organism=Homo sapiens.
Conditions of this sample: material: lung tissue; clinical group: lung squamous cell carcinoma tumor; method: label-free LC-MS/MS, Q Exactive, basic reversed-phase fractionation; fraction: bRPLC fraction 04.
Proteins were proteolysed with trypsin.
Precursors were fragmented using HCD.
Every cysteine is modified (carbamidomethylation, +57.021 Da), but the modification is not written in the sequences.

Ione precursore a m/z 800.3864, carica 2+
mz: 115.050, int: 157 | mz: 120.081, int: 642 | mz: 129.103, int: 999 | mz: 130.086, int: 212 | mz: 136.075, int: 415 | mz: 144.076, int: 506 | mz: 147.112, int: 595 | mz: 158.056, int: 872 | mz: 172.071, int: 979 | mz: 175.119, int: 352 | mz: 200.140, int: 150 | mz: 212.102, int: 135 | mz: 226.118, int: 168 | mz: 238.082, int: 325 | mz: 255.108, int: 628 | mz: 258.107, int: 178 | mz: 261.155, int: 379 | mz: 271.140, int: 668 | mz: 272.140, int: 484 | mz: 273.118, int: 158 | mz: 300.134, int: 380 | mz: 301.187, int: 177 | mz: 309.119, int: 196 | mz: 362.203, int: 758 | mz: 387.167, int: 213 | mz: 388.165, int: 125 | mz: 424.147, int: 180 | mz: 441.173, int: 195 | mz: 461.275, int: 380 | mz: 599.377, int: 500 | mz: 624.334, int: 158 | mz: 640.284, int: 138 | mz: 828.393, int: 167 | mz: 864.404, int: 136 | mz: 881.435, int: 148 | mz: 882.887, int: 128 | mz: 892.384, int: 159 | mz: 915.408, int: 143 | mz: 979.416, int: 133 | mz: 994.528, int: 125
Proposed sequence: [Carbamyl]-QTADFLQEYVTNK
Probability: 99%
PTMs: carbamylation on the N-terminus | Monoisotopic mass: 1598.7577 Da | Cleavages seen: 9 of 12 | Taxon: Homo sapiens | Neutral mass: 1598.758 Da | Residues the ladder does not order: A3-F5, Q7-E8
Fragment ions:
129.103,y1-H2O
172.071,b1
362.203,y3
120.081,imm. F
255.108,b2-H2O
147.112,y1
144.076,a1
136.075,imm. Y
461.275,y4
261.155,y2
130.086,y1-NH3
441.173,b4-H2O
258.107,int QE
624.334,y5
273.118,b2
881.435,y7
864.404,y7-NH3
994.528,y8